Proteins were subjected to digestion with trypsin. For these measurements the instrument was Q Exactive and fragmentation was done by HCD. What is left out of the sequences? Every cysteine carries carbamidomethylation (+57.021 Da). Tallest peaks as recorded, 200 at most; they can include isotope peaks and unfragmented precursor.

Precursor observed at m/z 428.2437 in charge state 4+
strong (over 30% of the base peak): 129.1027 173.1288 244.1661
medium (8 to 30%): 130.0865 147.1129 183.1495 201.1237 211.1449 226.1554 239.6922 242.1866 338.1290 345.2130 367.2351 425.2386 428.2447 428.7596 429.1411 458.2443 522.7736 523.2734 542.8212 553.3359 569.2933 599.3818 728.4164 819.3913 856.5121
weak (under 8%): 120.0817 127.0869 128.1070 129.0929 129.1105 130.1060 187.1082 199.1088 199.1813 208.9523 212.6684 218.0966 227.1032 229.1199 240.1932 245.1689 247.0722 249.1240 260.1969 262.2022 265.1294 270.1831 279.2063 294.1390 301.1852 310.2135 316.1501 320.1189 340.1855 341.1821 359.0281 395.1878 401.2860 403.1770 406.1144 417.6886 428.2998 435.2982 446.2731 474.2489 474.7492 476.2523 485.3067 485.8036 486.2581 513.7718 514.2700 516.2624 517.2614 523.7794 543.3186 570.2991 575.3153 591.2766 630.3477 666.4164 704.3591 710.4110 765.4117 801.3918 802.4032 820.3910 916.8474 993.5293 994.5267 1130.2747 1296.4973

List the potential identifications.
LKPLVDPKDIDMTPK (almost certain)

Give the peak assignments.
147.1129 y1, 244.1661 y2, 345.2130 y3, 476.2523 y4, 591.2766 y5, 704.3591 y6, 819.3913 y7, 474.2489 y8^2, 522.7736 y9^2, 242.1866 b2, 666.4164 b6, 129.1027 y1-18, 130.0865 y1-17, 226.1554 y2-18, 458.2443 y4-18, 801.3918 y7-18, 513.7718 y9-18^2, 435.2982 b4-17, 428.2447 precursor^4, 310.2135 int PLV, 341.1821 int DPK, 425.2386 int PLVD, 569.2933 int PKDID, 130.1060 y1-18+i, 245.1689 y2+i, 474.7492 y8^2+i, 514.2700 y9-18^2+i, 523.2734 y9^2+i, 523.7794 y9^2+2i, 570.2991 int PKDID+i, 820.3910 y7+i

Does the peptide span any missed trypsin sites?
After K8; 1 in total.

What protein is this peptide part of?
Cytochrome P450 2C40 (Cyp2c40, P56657), residues 458 to 472; number of other genes with the same peptide: 2.